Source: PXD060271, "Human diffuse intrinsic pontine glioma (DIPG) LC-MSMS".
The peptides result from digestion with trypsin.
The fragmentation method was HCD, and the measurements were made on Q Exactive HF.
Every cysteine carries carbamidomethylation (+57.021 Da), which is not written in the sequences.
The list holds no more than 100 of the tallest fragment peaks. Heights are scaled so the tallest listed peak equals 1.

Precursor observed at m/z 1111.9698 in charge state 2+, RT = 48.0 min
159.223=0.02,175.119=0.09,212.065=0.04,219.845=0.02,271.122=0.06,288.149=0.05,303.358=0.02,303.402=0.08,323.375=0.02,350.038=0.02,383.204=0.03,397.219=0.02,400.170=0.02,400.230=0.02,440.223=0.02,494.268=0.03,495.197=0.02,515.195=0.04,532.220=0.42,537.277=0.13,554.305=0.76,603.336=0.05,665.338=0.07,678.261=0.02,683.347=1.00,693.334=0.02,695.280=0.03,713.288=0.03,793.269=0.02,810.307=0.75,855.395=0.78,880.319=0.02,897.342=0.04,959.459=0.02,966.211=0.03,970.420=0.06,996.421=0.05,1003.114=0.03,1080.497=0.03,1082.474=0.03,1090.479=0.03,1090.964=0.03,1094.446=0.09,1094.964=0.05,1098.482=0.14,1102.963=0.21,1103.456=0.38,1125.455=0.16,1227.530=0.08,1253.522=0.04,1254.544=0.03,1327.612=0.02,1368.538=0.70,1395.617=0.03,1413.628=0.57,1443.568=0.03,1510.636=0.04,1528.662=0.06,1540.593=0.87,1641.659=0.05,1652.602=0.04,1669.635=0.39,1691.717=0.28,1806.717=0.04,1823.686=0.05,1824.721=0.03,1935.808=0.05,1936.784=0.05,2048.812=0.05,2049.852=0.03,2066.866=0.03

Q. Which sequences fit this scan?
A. MREDYDSVEQDGDEPGPQR [0.99]

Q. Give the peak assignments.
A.
175.12,y1+
271.12,b2-NH3+
288.15,b2+
383.20,y3-NH3+
400.17,b3-NH3+
400.23,y3+
440.22,y4-NH3+
515.20,b4-NH3+
532.22,b4+
537.28,y5-NH3+
554.31,y5+
665.34,y6-H2O+
678.26,b5-NH3+
683.35,y6+
695.28,b5+
713.29,b12++
810.31,b6+
855.40,y8+
880.32,b7-NH3+
897.34,b7+
970.42,y9+
996.42,b8+
1098.48,y10+
1102.96,parent-H2O++
1103.46,parent-NH3++
1125.46,b9+
1227.53,y11+
1253.52,b10+
1368.54,b11+
1395.62,y13-H2O+
1413.63,y13+
1510.64,y14-H2O+
1528.66,y14+
1540.59,b13+
1652.60,b14-NH3+
1669.64,b14+
1691.72,y15+
1806.72,y16+
1823.69,b16+
1935.81,y17+
2048.81,b18+